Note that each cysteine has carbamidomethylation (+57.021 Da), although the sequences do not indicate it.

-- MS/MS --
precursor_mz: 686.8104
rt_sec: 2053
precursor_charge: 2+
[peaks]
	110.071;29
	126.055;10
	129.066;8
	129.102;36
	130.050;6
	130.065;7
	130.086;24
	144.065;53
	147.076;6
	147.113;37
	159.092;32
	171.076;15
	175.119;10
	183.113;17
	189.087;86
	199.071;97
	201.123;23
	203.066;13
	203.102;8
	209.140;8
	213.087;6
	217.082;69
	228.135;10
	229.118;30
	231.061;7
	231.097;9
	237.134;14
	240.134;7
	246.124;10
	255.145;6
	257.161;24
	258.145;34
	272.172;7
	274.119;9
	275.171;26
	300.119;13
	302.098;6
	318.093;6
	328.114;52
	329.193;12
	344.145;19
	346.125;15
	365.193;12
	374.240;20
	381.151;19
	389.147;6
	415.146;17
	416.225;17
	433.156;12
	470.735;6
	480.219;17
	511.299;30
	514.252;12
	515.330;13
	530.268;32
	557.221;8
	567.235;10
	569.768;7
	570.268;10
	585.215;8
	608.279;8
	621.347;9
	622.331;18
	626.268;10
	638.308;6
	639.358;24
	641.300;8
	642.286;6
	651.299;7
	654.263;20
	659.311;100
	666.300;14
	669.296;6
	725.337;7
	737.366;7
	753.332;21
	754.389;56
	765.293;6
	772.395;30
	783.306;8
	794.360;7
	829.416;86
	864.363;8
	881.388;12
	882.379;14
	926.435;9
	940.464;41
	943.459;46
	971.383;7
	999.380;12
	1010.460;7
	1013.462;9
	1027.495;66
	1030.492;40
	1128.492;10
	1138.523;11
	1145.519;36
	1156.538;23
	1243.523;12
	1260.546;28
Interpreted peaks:
| m/z | ion |
|---|---|
| 110.07 | immonium H |
| 129.10 | y1-H2O |
| 130.09 | y1-NH3 |
| 147.11 | y1 |
| 159.09 | immonium W |
| 189.09 | a2 |
| 199.07 | b2-H2O |
| 203.10 | internal TE-CO |
| 209.14 | internal HV-CO |
| 213.09 | internal TE-H2O |
| 217.08 | b2 |
| 228.14 | internal VQ |
| 231.10 | internal TE |
| 237.13 | internal HV |
| 246.12 | internal SW-CO |
| 257.16 | y2-H2O |
| 258.15 | y2-NH3 |
| 274.12 | internal SW |
| 275.17 | y2 |
| 328.11 | b3-H2O |
| 346.13 | b3 |
| 365.19 | internal QHV |
| 374.24 | y3 |
| 381.15 | internal DQH |
| 389.15 | internal SWD |
| 415.15 | b4-H2O |
| 433.16 | b4 |
| 470.74 | y7++ |
| 480.22 | internal DQHV |
| 511.30 | y4 |
| 514.25 | y8++ |
| 567.24 | internal WDQH |
| 569.77 | y9-H2O++ |
| 570.27 | y9-H2O++ isotope |
| 622.33 | y5-NH3 |
| 639.36 | y5 |
| 754.39 | y6 |
| 940.46 | y7 |
| 971.38 | a8 |
| 999.38 | b8 |
| 1010.46 | y8-NH3 |
| 1027.50 | y8 |
| 1138.52 | y9-H2O |
| 1156.54 | y9 |
Best match: DTESWDQHVQK (99%)
Modified residues: none
Chemical formula: C58H85N17O22
Calculated monoisotopic mass: 1371.6055 Da
Precursor mass error: +0.5 ppm
Matched intensity: 53%
Protein: Sodium/potassium-transporting ATPase subunit beta-2 (ATP1B2, Q28030)
Protein positions: 99-109
Specificity: one end was not made by the enzyme
Order not fixed by the main ion series: D1-T2

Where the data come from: This sample is of Bos taurus origin. Protein digestion was performed with trypsin. Data were collected with HCD fragmentation on Orbitrap Exploris 480.